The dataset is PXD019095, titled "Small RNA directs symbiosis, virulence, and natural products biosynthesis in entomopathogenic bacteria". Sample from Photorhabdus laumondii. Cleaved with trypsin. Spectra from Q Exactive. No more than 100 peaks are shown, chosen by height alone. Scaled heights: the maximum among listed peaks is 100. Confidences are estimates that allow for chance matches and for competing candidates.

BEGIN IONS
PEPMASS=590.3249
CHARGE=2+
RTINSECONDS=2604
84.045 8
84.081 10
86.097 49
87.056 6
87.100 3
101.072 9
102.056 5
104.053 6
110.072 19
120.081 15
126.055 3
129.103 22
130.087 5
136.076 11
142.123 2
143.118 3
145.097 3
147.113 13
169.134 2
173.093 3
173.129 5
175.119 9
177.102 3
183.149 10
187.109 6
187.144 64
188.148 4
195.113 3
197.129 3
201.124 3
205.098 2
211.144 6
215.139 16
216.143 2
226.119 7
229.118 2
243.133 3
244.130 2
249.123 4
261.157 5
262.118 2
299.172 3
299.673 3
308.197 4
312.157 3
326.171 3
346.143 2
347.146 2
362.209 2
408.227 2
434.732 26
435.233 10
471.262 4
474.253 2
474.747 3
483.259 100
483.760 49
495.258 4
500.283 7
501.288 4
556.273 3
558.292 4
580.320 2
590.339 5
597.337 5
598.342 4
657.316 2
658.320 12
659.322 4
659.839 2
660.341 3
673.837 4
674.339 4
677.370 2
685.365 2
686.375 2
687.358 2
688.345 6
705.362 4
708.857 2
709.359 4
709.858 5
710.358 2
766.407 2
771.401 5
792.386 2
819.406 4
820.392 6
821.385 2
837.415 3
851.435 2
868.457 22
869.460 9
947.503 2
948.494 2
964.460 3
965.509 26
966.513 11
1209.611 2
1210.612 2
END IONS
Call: TIPPIYSFNK
P(correct): 0.99
Matched intensity: 72%; Backbone bonds with an ion: 8 of 9; Source protein: Uncharacterized protein (GPY51_05955, A0A6L9JKI9); Location: 27-36; Protein's organism: Photorhabdus laumondii
Assignments: 84.081 [immonium K-NH3], 86.097 [immonium L/I], 87.056 [immonium N], 87.100 [immonium L/I 13C], 120.081 [immonium F], 129.103 [y1-H2O], 130.087 [y1-NH3], 136.076 [immonium Y], 147.113 [y1], 183.149 [int. IP-CO], 187.144 [a2], 188.148 [a2 13C], 195.113 [int. PP], 197.129 [b2-H2O], 211.144 [int. IP], 215.139 [b2], 216.143 [b2 13C], 244.130 [y2-NH3], 261.157 [y2], 262.118 [int. FN], 308.197 [int. IPP], 408.227 [y3], 434.732 [y7²⁺], 435.233 [y7²⁺ 13C], 471.262 [int. PPIY], 474.253 [y8-H2O²⁺], 474.747 [y8-NH3²⁺], 483.259 [y8²⁺], 483.760 [y8²⁺ 13C], 495.258 [y4], 558.292 [int. PPIYS], 658.320 [y5], 659.322 [y5 13C], 705.362 [int. PPIYSF], 771.401 [y6], 851.435 [y7-NH3], 868.457 [y7], 869.460 [y7 13C], 947.503 [y8-H2O], 948.494 [y8-H2O 13C], 965.509 [y8], 966.513 [y8 13C]